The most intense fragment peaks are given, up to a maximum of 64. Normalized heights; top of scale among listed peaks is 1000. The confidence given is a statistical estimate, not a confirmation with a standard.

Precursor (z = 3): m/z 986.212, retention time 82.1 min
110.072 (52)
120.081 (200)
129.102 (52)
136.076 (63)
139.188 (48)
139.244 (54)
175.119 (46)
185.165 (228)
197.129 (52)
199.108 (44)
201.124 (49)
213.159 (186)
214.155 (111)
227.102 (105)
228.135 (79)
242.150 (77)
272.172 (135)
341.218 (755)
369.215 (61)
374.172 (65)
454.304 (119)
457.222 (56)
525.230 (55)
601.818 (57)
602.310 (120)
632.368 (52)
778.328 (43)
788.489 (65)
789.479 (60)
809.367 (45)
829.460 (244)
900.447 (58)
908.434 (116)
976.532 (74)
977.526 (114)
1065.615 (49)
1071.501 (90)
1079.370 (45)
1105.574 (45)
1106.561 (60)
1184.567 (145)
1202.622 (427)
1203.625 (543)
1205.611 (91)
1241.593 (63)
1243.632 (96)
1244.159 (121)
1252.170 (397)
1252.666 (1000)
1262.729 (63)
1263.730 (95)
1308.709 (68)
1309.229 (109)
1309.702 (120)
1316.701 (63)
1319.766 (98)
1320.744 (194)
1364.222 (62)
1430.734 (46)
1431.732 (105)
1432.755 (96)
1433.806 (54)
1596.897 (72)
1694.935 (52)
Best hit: LVQLPPNTDHFVYLGPTYITILNSLK
Certainty: fairly high
Modified residues: none | Matched intensity: 52% | Bond coverage: 7 of 25 | Order taken from the database: L1-V2, P6-L14, P16-I19, T20-K26
Ion assignments: 110.07 is Imm-H | 120.08 is Imm-F | 129.10 is y1-H2O | 136.08 is Imm-Y | 185.17 is a2 | 213.16 is b2 | 341.22 is b3 | 369.22 is int(LGPT) | 454.30 is b4 | 525.23 is int(PPNTD) | 788.49 is y7 | 1203.63 is y21++ | 1243.63 is y22-NH3++ | 1252.17 is y22++ | 1252.67 is y22++ isotope | 1262.73 is y11 | 1263.73 is y11 isotope | 1308.71 is y23++ | 1319.77 is y12 | 1364.22 is y24-NH3++

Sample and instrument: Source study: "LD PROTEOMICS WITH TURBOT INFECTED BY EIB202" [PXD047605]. The sample is from Scophthalmus maximus. Protease used: trypsin. Acquired on Q Exactive HF with HCD.